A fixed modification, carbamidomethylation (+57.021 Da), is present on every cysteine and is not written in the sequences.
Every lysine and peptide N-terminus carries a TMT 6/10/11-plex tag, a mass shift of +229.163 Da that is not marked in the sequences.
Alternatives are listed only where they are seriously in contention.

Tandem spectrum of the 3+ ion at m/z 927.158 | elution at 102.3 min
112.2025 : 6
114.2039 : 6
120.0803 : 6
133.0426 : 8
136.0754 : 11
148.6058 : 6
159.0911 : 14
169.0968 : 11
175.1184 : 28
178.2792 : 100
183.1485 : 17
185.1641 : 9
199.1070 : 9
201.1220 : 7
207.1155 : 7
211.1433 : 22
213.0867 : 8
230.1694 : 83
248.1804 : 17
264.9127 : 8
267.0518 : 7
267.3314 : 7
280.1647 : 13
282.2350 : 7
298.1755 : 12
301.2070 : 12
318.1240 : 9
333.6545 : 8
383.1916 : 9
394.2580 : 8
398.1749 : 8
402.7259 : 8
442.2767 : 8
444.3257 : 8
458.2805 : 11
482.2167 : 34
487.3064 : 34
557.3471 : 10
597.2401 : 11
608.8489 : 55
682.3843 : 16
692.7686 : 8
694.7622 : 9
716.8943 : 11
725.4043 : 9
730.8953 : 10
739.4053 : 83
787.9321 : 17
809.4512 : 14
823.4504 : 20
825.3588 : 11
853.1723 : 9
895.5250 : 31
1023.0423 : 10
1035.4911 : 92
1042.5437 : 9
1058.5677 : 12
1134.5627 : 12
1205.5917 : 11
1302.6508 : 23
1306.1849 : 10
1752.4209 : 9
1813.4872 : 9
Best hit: ALSKDQDFNPAVPLVEN(+0.98)FCR, probability 0.99
Chemical formula: C118[13C]8H197N29[15N]2O37S
Calculated mass: 2778.4416 Da
Bonds covered: 12 of 19
Stretches of unproven order: L2-D5, Q6-D7, P13-L14, V15-E16, F18-C19
Peak identities: 120.0803 Imm-F, 133.0426 Imm-C(cam), 169.0968 PA internal, 175.1184 y1, 183.1485 PL-28 internal, 201.1220 LS internal, 211.1433 PL internal, 230.1694 tag ion, 301.2070 b1, 318.1240 y2-17, 482.2167 y3, 487.3064 b5^2, 597.2401 y4, 608.8489 b7^2, 682.3843 b8^2, 730.8953 b9-17^2, 739.4053 b9^2, 787.9321 b10^2, 823.4504 b11^2, 825.3588 y6, 1035.4911 y8, 1134.5627 y9, 1205.5917 y10, 1302.6508 y11

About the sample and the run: The study's record names Canis lupus familiaris and Angiostrongylus vasorum. Experimental condition: material: plasma (citrate); health: healthy; tmt channels: Angiostrongylus vasorum ESP-treated and PBS control, 5 dogs each; extract: post-polymer N-terminal peptides (TAILS). Proteins were digested with trypsin. MS2 spectra: HCD, acquired on Orbitrap Fusion Lumos.